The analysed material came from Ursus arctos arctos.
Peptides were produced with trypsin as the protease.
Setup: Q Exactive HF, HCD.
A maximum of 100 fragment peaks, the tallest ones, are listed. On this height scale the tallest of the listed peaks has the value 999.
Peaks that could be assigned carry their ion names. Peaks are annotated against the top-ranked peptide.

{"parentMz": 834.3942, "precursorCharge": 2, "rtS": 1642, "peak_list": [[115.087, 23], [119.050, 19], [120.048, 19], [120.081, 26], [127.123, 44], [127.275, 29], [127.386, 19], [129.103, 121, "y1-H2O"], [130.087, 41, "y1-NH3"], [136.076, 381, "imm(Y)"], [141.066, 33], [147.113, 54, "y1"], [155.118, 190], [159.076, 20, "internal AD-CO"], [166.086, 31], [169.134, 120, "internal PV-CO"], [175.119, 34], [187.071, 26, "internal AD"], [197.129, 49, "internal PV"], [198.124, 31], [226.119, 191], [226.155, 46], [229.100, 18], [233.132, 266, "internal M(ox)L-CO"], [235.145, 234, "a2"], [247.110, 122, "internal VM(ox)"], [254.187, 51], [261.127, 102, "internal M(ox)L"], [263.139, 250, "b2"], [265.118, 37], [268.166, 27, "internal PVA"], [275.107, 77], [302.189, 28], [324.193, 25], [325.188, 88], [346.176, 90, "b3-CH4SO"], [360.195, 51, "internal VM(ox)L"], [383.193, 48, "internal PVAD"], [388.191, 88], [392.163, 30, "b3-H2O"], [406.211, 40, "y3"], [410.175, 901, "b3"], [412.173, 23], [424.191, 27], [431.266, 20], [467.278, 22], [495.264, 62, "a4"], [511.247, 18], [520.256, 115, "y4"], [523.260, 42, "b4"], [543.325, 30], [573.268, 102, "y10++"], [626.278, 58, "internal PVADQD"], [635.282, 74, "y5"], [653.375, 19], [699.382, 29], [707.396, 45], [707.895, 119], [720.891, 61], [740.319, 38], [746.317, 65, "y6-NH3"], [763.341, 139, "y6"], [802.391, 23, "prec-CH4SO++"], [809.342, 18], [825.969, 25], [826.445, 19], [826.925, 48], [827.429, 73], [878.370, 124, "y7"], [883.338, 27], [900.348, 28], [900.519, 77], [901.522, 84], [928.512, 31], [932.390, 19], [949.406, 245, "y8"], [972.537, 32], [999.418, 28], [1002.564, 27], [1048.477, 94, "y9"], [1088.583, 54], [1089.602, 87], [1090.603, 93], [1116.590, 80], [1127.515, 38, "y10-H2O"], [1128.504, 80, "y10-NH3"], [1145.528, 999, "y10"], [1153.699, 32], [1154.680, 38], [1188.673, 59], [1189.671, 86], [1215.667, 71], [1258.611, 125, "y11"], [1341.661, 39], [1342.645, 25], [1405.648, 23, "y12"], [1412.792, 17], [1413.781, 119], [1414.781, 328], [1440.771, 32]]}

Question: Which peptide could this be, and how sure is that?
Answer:
* YVM(ox)LPVADQDNC(cam)VK (confidence 99%)